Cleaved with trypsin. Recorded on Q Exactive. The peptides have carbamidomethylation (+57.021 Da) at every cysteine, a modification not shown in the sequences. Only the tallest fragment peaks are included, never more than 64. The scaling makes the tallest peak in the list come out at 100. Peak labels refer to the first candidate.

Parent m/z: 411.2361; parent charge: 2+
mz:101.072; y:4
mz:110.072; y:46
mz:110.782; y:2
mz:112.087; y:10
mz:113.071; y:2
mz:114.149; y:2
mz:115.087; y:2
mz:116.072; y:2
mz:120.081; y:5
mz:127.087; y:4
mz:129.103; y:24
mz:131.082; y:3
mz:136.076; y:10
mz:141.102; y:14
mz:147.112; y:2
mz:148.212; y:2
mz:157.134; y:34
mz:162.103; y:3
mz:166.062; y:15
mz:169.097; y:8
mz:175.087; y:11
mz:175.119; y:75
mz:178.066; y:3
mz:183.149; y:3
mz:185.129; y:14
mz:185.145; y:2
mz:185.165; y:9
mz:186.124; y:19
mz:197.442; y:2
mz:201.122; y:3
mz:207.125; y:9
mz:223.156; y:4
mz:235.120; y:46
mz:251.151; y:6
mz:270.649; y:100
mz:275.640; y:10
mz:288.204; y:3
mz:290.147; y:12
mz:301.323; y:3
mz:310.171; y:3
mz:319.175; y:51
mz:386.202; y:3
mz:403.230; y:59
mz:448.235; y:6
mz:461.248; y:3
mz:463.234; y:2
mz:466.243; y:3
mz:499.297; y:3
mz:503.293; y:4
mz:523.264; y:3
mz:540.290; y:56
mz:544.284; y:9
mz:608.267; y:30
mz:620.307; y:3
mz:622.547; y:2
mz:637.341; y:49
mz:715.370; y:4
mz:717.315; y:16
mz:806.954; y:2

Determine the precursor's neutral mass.
That works out to 820.458 Da: (m/z − 1.00728) × 2.

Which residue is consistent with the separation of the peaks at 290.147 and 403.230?
The difference is 113.083, which corresponds to leucine or isoleucine (L/I), residue mass 113.084.

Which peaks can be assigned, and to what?
175.119 -> y1; 290.147 -> y2; 403.230 -> y3; 540.290 -> y4; 270.649 -> y4(2+); 637.341 -> y5; 319.175 -> y5(2+); 185.129 -> b2; 386.202 -> y3-17; 523.264 -> y4-17; 310.171 -> y5-18(2+); 201.122 -> b4-18(2+); 157.134 -> a2; 141.102 -> int(AP-28); 169.097 -> int(AP); 207.125 -> int(PH-28); 223.156 -> int(HL-28); 235.120 -> int(PH); 251.151 -> int(HL); 463.234 -> int(PHLD); 110.072 -> immonium H; 112.087 -> immonium R-17

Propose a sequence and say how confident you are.
LAPHLDR
Conf.: strong
Not ruled out: none close

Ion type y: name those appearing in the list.
y1, y2, y3, y4 and y5.